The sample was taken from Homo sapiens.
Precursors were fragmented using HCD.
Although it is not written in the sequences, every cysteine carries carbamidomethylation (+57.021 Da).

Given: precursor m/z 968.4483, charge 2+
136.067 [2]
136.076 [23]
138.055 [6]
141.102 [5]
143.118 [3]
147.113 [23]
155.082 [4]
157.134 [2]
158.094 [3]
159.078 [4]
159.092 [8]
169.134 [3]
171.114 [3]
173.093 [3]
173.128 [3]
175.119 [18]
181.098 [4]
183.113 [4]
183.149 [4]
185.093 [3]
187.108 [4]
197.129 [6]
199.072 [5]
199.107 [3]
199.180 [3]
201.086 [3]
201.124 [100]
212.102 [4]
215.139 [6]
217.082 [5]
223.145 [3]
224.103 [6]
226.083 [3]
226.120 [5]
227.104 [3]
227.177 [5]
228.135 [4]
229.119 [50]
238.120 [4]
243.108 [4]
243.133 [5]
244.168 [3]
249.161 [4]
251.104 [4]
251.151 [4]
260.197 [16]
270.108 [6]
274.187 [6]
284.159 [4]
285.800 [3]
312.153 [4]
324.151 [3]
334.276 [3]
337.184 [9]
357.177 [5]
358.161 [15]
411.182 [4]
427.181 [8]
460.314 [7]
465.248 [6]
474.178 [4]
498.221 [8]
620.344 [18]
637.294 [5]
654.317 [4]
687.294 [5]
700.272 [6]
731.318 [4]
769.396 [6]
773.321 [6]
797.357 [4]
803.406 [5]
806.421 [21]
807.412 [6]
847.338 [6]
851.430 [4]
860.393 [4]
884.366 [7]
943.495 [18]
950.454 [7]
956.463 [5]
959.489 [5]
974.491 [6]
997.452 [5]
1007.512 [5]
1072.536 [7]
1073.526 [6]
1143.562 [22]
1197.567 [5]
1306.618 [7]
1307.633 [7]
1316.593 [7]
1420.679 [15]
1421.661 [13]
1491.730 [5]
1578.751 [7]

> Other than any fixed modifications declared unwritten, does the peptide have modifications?
Yes, as follows: deamidation on N1.

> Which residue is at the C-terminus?
Lysine, written K.

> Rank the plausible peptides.
N(+0.98)IESANYAEHWCSLLK [high]

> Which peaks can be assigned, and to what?
m/z 136.076: Y immonium
m/z 147.113: y1
m/z 159.078: internal SA
m/z 159.092: W immonium
m/z 173.093: internal AE-CO
m/z 199.072: internal ES-H2O
m/z 199.180: internal LL-CO
m/z 201.086: internal AE
m/z 201.124: a2
m/z 215.139: internal IE-CO
m/z 217.082: internal ES
m/z 227.177: internal LL
m/z 229.119: b2
m/z 243.133: internal IE
m/z 260.197: y2
m/z 358.161: b3
m/z 427.181: b4-H2O
m/z 460.314: y4
m/z 498.221: b5-H2O
m/z 620.344: y5
m/z 773.321: b13-H2O²⁺
m/z 806.421: y6
m/z 847.338: b8-NH3
m/z 943.495: y7
m/z 1072.536: y8
m/z 1143.562: y9
m/z 1306.618: y10
m/z 1307.633: y10 isotope
m/z 1420.679: y11
m/z 1491.730: y12
m/z 1578.751: y13

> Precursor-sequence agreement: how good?
The calculated value is m/z 968.4489, and the resulting error is -0.6 ppm.

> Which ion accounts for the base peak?
The identity of the m/z 201.124 peak is a2: the first 2 residues (NI), charge 1+, minus CO.

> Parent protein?
Mucin-2 (MUC2, Q02817), residues 577 to 592.

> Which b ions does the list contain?
b2 and b3.